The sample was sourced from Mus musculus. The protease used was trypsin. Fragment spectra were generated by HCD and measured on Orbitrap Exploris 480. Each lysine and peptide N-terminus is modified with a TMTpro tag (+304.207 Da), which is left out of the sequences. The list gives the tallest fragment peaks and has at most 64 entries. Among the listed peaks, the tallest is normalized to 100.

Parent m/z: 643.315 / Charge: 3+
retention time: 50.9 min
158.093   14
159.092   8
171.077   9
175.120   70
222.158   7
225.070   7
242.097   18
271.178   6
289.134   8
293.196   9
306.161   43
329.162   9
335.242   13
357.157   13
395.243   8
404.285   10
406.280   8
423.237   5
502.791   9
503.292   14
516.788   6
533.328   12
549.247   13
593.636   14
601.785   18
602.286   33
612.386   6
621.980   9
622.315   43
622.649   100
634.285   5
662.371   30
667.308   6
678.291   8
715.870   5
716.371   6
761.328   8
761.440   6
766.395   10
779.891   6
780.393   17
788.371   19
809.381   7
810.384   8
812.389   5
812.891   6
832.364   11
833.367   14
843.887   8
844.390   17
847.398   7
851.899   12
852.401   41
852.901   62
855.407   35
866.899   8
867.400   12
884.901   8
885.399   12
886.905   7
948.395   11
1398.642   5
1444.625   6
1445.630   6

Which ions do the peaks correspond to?
158.093 is y(1)-NH3 | 175.120 is y(1) | 289.134 is y(2)-NH3 | 306.161 is y(2) | 404.285 is b(1) | 516.788 is b(6)^2 | 533.328 is b(2) | 549.247 is y(4) | 621.980 is precursor-CH4SO^3 | 662.371 is b(3) | 678.291 is y(5) | 761.328 is y(6)-CH4SO | 761.440 is b(4) | 832.364 is y(7)-CH4SO

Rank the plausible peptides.
VEEVRDAM(ox)ENEMR 99%